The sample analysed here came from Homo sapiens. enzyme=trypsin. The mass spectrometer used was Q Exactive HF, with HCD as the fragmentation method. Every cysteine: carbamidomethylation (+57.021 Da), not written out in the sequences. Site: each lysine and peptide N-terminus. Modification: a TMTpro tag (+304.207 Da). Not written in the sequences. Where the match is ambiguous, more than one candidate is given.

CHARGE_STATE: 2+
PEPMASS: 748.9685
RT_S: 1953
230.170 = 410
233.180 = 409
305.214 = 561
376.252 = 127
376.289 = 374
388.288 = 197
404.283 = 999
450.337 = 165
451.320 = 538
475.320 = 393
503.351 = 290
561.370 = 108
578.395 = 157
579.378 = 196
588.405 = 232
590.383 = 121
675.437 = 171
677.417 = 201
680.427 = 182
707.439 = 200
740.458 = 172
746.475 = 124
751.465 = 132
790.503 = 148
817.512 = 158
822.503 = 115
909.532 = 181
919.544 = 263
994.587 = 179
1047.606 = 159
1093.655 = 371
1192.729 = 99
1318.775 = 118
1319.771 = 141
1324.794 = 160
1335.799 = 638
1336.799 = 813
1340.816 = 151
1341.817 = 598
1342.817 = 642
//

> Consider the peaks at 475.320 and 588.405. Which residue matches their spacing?
Gap 113.085: leucine or isoleucine (L/I), residue mass 113.084.

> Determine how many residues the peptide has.
9 residues in total.

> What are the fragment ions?
305.21 = tag ion, 376.29 = a1, 404.28 = b1, 451.32 = y1, 475.32 = b2, 561.37 = y2-H2O, 579.38 = y2, 588.41 = b3, 675.44 = b4, 680.43 = y3, 740.46 = parent-NH3 2+, 746.48 = b5, 751.47 = y4, 817.51 = b6, 822.50 = y5, 909.53 = y6, 1093.66 = y8

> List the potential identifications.
VALSAATQK - 99%

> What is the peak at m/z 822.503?
m/z 822.503 is assigned as y5, that is, the last 5 residues (AATQK), charge 1+.

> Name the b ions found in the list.
b1, b2, b3, b4, b5 and b6.